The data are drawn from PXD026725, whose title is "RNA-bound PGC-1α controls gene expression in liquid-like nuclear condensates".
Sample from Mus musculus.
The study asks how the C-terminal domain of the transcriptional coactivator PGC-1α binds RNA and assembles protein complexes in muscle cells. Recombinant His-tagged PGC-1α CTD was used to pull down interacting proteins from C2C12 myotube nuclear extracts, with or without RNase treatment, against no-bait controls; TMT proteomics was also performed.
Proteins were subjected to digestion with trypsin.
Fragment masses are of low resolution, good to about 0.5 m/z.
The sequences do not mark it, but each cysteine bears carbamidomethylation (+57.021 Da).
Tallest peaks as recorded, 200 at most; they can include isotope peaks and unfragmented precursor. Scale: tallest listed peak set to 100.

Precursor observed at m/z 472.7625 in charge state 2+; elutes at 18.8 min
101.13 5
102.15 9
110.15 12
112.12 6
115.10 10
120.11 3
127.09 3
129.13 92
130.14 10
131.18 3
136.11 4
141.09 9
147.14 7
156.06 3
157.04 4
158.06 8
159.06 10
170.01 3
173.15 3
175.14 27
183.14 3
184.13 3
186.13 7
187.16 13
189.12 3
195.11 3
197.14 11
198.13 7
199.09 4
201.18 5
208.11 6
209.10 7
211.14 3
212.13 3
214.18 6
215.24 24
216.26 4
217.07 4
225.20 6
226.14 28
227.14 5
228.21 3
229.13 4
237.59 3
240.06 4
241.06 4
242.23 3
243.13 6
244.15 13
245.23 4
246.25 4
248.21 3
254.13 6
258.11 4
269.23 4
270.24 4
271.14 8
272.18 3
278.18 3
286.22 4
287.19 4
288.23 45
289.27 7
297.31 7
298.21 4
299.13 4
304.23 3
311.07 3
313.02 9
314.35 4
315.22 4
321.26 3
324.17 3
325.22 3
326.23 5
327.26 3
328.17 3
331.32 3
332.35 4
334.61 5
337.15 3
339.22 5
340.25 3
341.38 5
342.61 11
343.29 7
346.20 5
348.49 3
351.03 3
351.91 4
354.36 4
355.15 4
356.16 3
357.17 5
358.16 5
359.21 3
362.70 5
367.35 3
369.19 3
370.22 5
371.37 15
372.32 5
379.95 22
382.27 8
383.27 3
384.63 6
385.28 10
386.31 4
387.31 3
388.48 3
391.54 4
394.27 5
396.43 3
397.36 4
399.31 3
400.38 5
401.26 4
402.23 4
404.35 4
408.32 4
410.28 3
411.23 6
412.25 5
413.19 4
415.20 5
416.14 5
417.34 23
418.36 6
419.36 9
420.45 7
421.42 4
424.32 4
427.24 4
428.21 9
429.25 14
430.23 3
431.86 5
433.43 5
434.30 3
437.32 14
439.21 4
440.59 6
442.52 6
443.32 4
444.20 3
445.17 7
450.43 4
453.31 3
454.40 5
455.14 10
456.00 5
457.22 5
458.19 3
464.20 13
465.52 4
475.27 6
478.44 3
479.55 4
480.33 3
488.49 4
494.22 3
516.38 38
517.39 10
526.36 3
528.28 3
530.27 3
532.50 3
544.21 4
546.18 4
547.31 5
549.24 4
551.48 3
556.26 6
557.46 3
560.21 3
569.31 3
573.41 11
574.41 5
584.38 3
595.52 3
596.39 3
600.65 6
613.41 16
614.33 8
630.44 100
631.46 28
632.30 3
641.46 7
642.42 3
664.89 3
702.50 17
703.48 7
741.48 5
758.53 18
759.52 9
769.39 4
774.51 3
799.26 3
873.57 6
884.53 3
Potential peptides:
* ADKNVELR (prob. 99%)
PTMs: none
Formula: C39H69N13O14
Theoretical neutral mass: 943.5087 Da
Precursor error: +1.9 ppm
Explained intensity: 31%
Bond coverage: 7 of 7
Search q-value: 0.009
Protein match: U4/U6.U5 tri-snRNP-associated protein 1 (Sart1, Q9Z315)
Taxon: Mus musculus
Peak annotations: 175.14 y1; 288.23 y2; 417.34 y3; 516.38 y4; 630.44 y5; 758.53 y6; 379.95 y6++; 873.57 y7; 437.32 y7++; 187.16 b2; 429.25 b4; 215.24 b4++; 613.41 y5-NH3; 159.06 a2; 287.19 a3; 418.36 y3 isotope; 430.23 b4 isotope; 517.39 y4 isotope; 614.33 y5-NH3 isotope; 631.46 y5 isotope; 759.52 y6 isotope